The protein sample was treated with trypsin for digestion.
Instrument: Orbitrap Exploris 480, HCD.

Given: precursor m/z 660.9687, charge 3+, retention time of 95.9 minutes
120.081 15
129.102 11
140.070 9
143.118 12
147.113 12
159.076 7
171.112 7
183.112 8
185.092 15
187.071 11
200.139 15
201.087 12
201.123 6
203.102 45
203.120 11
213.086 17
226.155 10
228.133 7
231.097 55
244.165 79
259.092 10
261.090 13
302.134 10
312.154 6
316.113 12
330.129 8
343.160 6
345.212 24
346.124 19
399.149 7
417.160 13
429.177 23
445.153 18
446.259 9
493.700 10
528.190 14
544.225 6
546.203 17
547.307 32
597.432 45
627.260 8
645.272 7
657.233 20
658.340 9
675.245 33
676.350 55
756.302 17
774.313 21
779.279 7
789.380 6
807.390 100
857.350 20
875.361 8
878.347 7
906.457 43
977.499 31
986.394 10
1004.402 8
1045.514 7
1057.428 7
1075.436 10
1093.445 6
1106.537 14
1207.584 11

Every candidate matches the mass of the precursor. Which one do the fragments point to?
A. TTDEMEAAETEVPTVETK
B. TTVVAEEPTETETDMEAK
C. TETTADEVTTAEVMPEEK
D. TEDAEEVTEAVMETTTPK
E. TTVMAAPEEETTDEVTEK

Answer D: TEDAEEVTEAVMETTTPK. A count of matched b and y ions gives 2 for A, 2 for B, 3 for C, 20 for D and 2 for E.

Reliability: 99%
Peaks accounted for:
y1-H2O: 129.102
int AV-CO: 143.118
y1: 147.113
int DA-CO: 159.076
int AV: 171.112
int VT-H2O: 183.112
int DA: 187.071
int AE: 201.087
int VT: 201.123
a2: 203.102
b2-H2O: 213.086
y2-H2O: 226.155
b2: 231.097
y2: 244.165
int EE: 259.092
int ME: 261.090
int TEA: 302.134
int EDA: 316.113
int AEE: 330.129
y3: 345.212
b3: 346.124
b4-H2O: 399.149
b4: 417.160
int EDAE: 445.153
y4: 446.259
b5-H2O: 528.190
b5: 546.203
y5: 547.307
b6-H2O: 657.233
y6-H2O: 658.340
b6: 675.245
y6: 676.350
b7-H2O: 756.302
b7: 774.313
y7-H2O: 789.380
y7: 807.390
b8-H2O: 857.350
b8: 875.361
y8: 906.457
y9: 977.499
b9-H2O: 986.394
b9: 1004.402
b10-H2O: 1057.428
b10: 1075.436
y10: 1106.537
y11: 1207.584